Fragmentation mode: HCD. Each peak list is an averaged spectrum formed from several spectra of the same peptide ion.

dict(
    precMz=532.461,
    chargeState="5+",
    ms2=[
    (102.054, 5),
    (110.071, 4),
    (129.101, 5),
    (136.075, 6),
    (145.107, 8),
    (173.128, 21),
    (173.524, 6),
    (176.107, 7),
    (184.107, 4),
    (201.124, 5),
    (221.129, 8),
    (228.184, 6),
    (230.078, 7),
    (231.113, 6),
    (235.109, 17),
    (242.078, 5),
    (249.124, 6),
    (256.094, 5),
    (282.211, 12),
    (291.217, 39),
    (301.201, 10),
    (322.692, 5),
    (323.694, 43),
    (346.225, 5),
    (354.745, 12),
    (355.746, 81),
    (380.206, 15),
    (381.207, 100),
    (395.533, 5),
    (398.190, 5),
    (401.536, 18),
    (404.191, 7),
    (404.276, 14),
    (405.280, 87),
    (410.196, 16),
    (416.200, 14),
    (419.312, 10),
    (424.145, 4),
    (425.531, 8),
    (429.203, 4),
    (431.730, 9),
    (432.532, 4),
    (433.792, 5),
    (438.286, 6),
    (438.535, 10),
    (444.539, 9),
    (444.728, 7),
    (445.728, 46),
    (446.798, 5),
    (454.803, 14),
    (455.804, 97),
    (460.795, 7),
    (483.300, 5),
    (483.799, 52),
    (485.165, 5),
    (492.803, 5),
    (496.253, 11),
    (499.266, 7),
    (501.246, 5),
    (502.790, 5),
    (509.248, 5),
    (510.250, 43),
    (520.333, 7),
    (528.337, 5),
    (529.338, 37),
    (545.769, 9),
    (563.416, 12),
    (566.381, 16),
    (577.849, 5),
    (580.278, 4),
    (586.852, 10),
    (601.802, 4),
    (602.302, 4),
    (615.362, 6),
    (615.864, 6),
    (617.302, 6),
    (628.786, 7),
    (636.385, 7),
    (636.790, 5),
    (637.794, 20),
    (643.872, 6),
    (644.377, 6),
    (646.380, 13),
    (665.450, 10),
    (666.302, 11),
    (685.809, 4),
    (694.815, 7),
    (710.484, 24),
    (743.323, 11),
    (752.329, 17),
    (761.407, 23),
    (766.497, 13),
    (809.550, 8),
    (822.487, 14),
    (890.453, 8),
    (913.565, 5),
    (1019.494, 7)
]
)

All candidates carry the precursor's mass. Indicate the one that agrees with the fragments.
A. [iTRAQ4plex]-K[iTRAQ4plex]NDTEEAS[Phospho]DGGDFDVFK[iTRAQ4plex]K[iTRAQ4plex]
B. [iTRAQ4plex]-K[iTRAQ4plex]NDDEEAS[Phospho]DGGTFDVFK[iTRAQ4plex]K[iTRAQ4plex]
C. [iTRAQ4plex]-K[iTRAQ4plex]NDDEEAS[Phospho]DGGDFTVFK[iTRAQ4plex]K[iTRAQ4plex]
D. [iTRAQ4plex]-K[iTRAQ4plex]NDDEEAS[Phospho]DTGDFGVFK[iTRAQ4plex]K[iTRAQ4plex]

Answer: C
Tally of matched b and y ions: 9 for A, 19 for B, 21 for C and 18 for D.

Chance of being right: 99%
Matched peaks:
y1	291.217
y2	563.416
y2++	282.211
y3	710.484
y3++	355.746
y4	809.550
y4++	405.280
y5++	455.804
y6++	529.338
y7++	586.852
y8++	615.362
y9++	643.872
b3	646.380
b3++	323.694
b4	761.407
b4++	381.207
b5	890.453
b5++	445.728
b6	1019.494
b6++	510.250
b7++	545.769
y5-H2O++	446.798
y6-H2O++	520.333
y7-H2O++	577.849
b6-H2O++	501.246
b8-H3PO4++	580.278
b9-H3PO4++	637.794
b10-H3PO4++	666.302
b11-H3PO4++	694.815
b12-H3PO4++	752.329
int TV-CO	173.128
int TV	201.124
int FT-CO	221.129
int ND	230.078
int FT-H2O	231.113
int FT	249.124
imm. E	102.054
whole tag	145.107
y8++ 13C	615.864
y9++ 13C	644.377